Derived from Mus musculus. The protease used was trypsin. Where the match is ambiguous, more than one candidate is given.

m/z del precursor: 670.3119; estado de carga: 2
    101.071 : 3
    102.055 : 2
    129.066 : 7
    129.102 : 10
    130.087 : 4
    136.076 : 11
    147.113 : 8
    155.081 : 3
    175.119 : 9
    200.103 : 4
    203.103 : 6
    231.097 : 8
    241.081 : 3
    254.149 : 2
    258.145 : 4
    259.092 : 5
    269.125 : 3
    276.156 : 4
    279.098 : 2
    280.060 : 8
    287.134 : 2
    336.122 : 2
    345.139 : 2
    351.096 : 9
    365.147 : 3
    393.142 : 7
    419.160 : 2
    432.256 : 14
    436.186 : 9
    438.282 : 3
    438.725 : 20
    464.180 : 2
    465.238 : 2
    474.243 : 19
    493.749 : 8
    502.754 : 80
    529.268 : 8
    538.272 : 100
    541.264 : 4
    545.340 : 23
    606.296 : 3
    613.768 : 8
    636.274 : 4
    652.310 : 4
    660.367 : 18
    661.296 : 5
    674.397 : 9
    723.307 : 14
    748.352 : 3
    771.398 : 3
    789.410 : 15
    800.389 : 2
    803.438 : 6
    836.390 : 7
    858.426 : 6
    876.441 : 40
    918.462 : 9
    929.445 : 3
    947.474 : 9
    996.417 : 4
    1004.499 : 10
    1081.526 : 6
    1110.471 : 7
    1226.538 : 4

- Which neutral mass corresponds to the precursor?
  M = (m/z − 1.00728) × 2 = 1338.609 Da.

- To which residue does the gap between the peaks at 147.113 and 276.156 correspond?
  Here the gap is 129.043, a match for glutamate (E) with its residue mass of 129.043.

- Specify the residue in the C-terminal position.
  Lysine (K)

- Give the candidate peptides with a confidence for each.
  LC[Trioxidation]AGASEDIREK, strong

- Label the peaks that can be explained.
  538.272 [y10++]; 502.754 [y9++]; 876.441 [y7]; 545.340 [y4]; 438.725 [y7++]; 474.243 [y8++]; 660.367 [y5]; 789.410 [y6]; 432.256 [y3]; 129.102 [y1-H2O]; 1004.499 [y9]; 351.096 [internal-C[Trioxidation]AGA]; 947.474 [y8]; 436.186 [a5]; 147.113 [y1]; 493.749 [y9-H2O++]; 280.060 [internal-C[Trioxidation]AG]; 613.768 [y11++]; 529.268 [y10-H2O++]; 393.142 [b4]; 129.066 [internal-AG]; 858.426 [y7-H2O]; 130.087 [y1-NH3]; 1226.538 [y11]; 276.156 [y2]; 258.145 [y2-H2O]; 200.103 [internal-AGA]; 101.071 [internal-AG-CO]; 365.147 [a4]; 771.398 [y6-H2O]; 465.238 [y8-H2O++]; 336.122 [b3]; 102.055 [imm E]; 464.180 [b5]; 345.139 [internal-GASE]; 287.134 [internal-AGAS]

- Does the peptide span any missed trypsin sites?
  1, on the C-terminal side of R10.